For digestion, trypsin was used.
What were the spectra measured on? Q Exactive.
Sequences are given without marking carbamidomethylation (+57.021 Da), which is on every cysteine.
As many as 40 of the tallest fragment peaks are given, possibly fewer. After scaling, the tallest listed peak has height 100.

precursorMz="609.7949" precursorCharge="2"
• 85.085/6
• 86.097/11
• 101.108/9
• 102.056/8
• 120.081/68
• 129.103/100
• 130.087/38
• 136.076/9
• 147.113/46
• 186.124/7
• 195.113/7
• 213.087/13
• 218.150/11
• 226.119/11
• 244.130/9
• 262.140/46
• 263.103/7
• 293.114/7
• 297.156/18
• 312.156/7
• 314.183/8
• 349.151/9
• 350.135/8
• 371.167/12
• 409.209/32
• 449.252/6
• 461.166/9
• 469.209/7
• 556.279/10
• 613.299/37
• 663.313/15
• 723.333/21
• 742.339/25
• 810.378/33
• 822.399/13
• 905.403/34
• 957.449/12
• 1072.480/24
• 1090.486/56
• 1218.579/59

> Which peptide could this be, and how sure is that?
#1 KGQYEGFFDK - 0.99

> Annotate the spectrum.
  101.11 a1
  102.06 immonium E
  120.08 immonium F
  129.10 y1-18
  130.09 y1-17
  136.08 immonium Y
  147.11 y1
  186.12 b2
  244.13 y2-18
  262.14 y2
  263.10 internal-FD
  293.11 internal-YE
  297.16 b3-17
  314.18 b3
  349.15 internal-GQY
  350.14 internal-YEG
  409.21 y3
  556.28 y4
  613.30 y5
  663.31 b6
  742.34 y6
  810.38 b7
  905.40 y7
  957.45 b8
  1072.48 b9
  1090.49 y9
  1218.58 precursor

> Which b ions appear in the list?
b2, b3, b6, b7, b8 and b9.

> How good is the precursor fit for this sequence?
The expected m/z is 609.7931, making the error +2.9 ppm.

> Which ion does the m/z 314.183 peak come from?
The peak at m/z 314.183 belongs to b3, i.e. the first 3 residues (KGQ), charge 1+.